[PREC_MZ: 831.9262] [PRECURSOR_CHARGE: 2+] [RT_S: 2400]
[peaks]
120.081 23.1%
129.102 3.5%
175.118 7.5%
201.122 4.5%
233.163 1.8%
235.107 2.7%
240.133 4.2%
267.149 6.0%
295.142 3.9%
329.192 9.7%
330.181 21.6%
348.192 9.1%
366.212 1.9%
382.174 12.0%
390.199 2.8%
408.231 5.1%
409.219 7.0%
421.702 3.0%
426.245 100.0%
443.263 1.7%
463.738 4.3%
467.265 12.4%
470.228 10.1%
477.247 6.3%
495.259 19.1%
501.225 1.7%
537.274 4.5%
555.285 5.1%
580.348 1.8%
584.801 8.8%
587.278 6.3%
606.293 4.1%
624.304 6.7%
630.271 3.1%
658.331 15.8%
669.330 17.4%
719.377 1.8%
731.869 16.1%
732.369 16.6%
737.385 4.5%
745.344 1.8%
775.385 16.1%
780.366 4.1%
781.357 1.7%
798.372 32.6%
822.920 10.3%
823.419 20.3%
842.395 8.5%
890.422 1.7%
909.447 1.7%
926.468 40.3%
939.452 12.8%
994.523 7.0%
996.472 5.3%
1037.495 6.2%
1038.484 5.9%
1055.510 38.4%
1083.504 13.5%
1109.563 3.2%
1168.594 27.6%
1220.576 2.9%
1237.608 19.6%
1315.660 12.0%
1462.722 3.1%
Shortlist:
- ISFFLEKENEPPGR, probability 99%
Bonds covered: 12 of 13
Source protein: Sororin (CDCA5, Q96FF9)
Order not fixed by the main ion series: P12-G13
Fragment assignments: {"imm. F": 120.081, "y1": 175.118, "b2": 201.122, "int(SF)": 235.107, "int(FF-CO)": 267.149, "int(FF)": 295.142, "y3": 329.192, "b3-H2O": 330.181, "b3": 348.192, "int(SFF)": 382.174, "int(FLE)": 390.199, "y4-NH3": 409.219, "y4": 426.245, "y8++": 463.738, "a4": 467.265, "b4-H2O": 477.247, "b4": 495.259, "y5-H2O": 537.274, "y5": 555.285, "y10++": 584.801, "y11++": 658.331, "y6": 669.330, "b6-H2O": 719.377, "y12++": 731.869, "y12++ isotope": 732.369, "b6": 737.385, "y13++": 775.385, "y7-H2O": 780.366, "y7": 798.372, "prec-H2O++": 822.920, "prec-NH3++": 823.419, "y8-NH3": 909.447, "y8": 926.468, "b8": 994.523, "y9-H2O": 1037.495, "y9-NH3": 1038.484, "y9": 1055.510, "y10": 1168.594, "b10-NH3": 1220.576, "b10": 1237.608, "y11": 1315.660, "y12": 1462.722}

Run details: The sample was taken from Homo sapiens. Proteins were subjected to digestion with trypsin. The fragments were produced by HCD.